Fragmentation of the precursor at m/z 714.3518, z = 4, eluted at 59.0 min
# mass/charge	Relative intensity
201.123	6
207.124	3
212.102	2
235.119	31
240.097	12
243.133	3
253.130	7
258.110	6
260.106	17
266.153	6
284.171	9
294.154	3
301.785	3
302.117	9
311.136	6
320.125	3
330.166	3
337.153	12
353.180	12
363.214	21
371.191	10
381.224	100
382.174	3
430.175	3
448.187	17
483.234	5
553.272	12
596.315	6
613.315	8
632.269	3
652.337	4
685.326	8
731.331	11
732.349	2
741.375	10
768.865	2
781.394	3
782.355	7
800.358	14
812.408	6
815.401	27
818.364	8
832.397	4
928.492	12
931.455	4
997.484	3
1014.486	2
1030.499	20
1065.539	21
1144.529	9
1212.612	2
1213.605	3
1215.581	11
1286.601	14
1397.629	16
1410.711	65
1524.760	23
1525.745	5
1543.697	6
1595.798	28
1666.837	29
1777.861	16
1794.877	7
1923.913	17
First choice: TSMQPSVSIEQAANPTFHIYVGDPHK (99%)
PTMs: none
Elemental formula: C126H192N34O40S
Error: +0.9 ppm
Bonds covered: 19 of 25
Taxon: Sordaria macrospora
Precursor neutral mass: 2853.378 Da
Fragment matches: {"int. SI": 201.123, "int. PH-CO": 207.124, "int. NP": 212.102, "int. PH": 235.119, "int. EQ-H2O": 240.097, "int. IE": 243.133, "int. EQ": 258.110, "int. MQ": 260.106, "y2": 284.171, "b3-H2O": 302.117, "b3": 320.125, "int. SIE": 330.166, "int. IEQ-H2O": 353.180, "y3-H2O": 363.214, "int. IEQ": 371.191, "y3": 381.224, "b4-H2O": 430.175, "b4": 448.187, "int. PTFH": 483.234, "y5": 553.272, "int. PTFHI": 596.315, "int. PSVSIE": 613.315, "b6": 632.269, "y6": 652.337, "b7": 731.331, "b8-H2O": 800.358, "y7": 815.401, "b8": 818.364, "y8": 928.492, "b9": 931.455, "y9": 1065.539, "y10": 1212.612, "y10 13C": 1213.605, "y12": 1410.711, "y13": 1524.760, "y14": 1595.798, "y15": 1666.837, "y16-NH3": 1777.861, "y16": 1794.877, "y17": 1923.913}

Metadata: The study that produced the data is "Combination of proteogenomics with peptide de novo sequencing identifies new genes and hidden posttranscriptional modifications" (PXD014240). Sample source (organism): Sordaria macrospora. Conditions of this sample: strain: R19027 (wild type); genotype: wild type; genome: PRJNA391581; material: mycelium; time: 7 days; medium: BMM liquid medium; method: trypsin digestion, pH 8. The protease used was trypsin.